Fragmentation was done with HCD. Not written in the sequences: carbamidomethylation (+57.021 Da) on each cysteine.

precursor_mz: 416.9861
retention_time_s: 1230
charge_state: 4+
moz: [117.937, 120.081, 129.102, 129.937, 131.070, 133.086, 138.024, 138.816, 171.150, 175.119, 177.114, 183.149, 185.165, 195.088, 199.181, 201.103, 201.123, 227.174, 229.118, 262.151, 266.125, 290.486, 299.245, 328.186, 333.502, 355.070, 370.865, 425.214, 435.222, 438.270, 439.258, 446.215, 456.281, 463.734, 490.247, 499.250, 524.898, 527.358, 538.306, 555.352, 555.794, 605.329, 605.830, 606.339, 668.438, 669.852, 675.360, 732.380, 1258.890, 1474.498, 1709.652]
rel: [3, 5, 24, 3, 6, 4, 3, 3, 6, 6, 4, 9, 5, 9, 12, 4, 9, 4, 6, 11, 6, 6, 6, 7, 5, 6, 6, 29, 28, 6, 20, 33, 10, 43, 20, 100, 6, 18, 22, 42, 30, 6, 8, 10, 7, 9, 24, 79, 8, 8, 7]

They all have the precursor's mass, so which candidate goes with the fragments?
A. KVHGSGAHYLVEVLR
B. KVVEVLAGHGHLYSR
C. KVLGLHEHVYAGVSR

Answer B: KVVEVLAGHGHLYSR. Looking at matched b and y ions, we get 1 for A, 17 for B and 2 for C.

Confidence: confident
Fragment annotation:
ion	m/z
y1+	175.119
y2+	262.151
y3+	425.214
y4+	538.306
y5+	675.360
y6+	732.380
y7++	435.222
y7+++	290.486
y8++	463.734
y9++	499.250
y10++	555.794
y10+++	370.865
y11++	605.329
y12++	669.852
b4+	456.281
b5+	555.352
b6+	668.438
y9-H2O++	490.247
b4-H2O+	438.270
b4-NH3+	439.258
a3+	299.245
a5+	527.358
int. GH	195.088
int. VE-CO	201.123
int. VE	229.118
int. AGH	266.125
int. VVE	328.186
y11++ M+1	605.830